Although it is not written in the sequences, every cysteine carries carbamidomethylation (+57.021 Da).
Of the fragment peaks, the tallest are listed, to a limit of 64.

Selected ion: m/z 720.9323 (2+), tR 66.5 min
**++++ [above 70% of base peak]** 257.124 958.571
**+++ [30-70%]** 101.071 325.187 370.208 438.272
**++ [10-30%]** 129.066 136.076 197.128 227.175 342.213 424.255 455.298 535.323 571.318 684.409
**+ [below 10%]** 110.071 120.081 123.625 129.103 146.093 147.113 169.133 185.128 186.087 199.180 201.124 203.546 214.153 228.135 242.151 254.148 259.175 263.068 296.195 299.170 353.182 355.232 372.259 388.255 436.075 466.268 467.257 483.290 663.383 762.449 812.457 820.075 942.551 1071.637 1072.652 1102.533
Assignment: AGQLLPVVQFLQK
Match confidence: secure
Molecular formula: C68H113N17O17
Backbone bonds with an ion: 9 of 12
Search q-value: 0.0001
Precursor neutral mass: 1439.850 Da
Stretches of unproven order: A1-G2, P6-V7, L11-Q12
Identified fragments: 147.11 -> y_1; 388.26 -> y_3; 535.32 -> y_4; 663.38 -> y_5; 762.45 -> y_6; 958.57 -> y_8; 129.07 -> b_2; 257.12 -> b_3; 370.21 -> b_4; 483.29 -> b_5; 129.10 -> y_1-H2O; 353.18 -> b_4-NH3; 466.27 -> b_5-NH3; 101.07 -> a_2; 342.21 -> a_4; 455.30 -> a_5; 169.13 -> internal-PV-CO; 186.09 -> internal-GQ; 197.13 -> internal-PV; 199.18 -> internal-LL-CO; 214.15 -> internal-QL-CO; 227.18 -> internal-LL; 228.14 -> internal-VQ; 242.15 -> internal-QL; 296.20 -> internal-PVV; 299.17 -> internal-GQL; 355.23 -> internal-QLL; 424.26 -> internal-PVVQ; 684.41 -> internal-PVVQFL; 120.08 -> imm F

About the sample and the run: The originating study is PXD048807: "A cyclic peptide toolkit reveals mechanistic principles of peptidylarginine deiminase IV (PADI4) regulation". The biological material was derived from Mus musculus. Recorded for this sample: strain: E14 mouse embryonic stem cells; material: cell lysate; genotype: stable expression of human PADI4; extract: cyclic peptide pull-down. The enzyme used for digestion was trypsin. Instrument: Q Exactive; fragmentation: HCD.